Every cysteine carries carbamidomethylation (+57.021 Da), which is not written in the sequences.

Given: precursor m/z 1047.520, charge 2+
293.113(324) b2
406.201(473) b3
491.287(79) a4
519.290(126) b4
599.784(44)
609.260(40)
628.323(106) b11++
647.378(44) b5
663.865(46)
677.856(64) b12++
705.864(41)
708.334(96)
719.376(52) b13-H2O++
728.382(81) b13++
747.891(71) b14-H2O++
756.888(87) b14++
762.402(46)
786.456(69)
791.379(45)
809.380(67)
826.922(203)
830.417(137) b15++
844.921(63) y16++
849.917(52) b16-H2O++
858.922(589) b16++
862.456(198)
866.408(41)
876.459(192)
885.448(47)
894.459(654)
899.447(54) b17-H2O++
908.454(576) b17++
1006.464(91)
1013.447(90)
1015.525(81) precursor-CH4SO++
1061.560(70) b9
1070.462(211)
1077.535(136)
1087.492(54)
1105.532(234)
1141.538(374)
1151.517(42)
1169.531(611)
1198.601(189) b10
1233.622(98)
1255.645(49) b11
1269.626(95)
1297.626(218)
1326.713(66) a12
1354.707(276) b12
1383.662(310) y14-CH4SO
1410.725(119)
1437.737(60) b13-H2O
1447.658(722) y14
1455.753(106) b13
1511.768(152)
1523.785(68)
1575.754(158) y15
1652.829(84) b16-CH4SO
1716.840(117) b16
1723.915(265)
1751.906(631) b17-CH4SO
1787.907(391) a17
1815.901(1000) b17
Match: YELLKPTSEHGVTGM(+15.99)GVPY, probability 99%
Share of listed intensity explained: 61%
Backbone bonds with an ion: 13 of 18
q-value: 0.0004
Order not shown by the fragments: Y1-E2, P6-E9, P18-Y19

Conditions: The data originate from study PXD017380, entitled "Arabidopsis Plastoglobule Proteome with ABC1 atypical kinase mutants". The biological material was derived from Arabidopsis thaliana. Experimental condition: strain: Col-0; time: 2.5 weeks growth; medium: soil, 16 hour photoperiod. The proteins underwent trypsin digestion. Acquisition was done on Q Exactive.